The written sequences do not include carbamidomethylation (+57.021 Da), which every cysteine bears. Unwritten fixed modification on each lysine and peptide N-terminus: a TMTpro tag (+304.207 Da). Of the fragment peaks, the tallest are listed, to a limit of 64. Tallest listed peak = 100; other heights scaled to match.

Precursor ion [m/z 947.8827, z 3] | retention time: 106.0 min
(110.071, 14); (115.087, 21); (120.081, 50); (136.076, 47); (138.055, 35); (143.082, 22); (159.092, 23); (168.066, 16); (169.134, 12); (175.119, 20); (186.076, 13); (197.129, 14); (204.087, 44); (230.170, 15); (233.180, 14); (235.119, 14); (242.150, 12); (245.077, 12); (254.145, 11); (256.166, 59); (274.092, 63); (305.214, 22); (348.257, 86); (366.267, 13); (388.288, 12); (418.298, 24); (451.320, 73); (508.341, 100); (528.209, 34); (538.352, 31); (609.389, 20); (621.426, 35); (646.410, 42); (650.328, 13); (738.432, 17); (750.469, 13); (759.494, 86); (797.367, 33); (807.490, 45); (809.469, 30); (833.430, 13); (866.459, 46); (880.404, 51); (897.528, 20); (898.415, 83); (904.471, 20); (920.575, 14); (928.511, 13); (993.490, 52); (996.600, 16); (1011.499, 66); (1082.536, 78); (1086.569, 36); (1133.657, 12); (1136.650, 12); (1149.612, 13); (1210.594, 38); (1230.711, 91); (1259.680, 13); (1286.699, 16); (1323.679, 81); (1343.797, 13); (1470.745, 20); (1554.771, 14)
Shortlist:
  LLDLPWEDVLLPHVLNWVPLR 99%
Modifications: only the fixed ones | Calculated monoisotopic mass: 2840.6277 Da | Explained intensity: 19% | Backbone bonds with an ion: 10 of 20 | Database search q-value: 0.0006 | Protein: F-box/LRR-repeat protein 15 (Fbxl15, D4ABB4) | Protein positions: 19-39 | Organism: Rattus norvegicus | Order taken from the database: L2-D3, P5-D8, V9-L10, L15-L20
Peaks accounted for: {"y10": 1230.711, "b4": 759.494, "b3": 646.410, "b1": 418.298, "W immonium": 159.092, "tag ion": 305.214, "y1": 175.119, "y7": 897.528, "y8": 996.600, "b8": 1286.699, "H immonium": 110.071, "y11": 1343.797, "y9": 1133.657}

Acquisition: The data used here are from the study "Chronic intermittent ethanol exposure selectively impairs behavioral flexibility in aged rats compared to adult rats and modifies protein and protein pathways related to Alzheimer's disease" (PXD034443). Taxon: Rattus norvegicus. The sample: material: hippocampus; time: aged (70 weeks old at start); tmt mix: ethanol gavage and water gavage rats; fraction: 24. The protein sample was treated with trypsin for digestion. Mass spectrometer used: Q Exactive HF.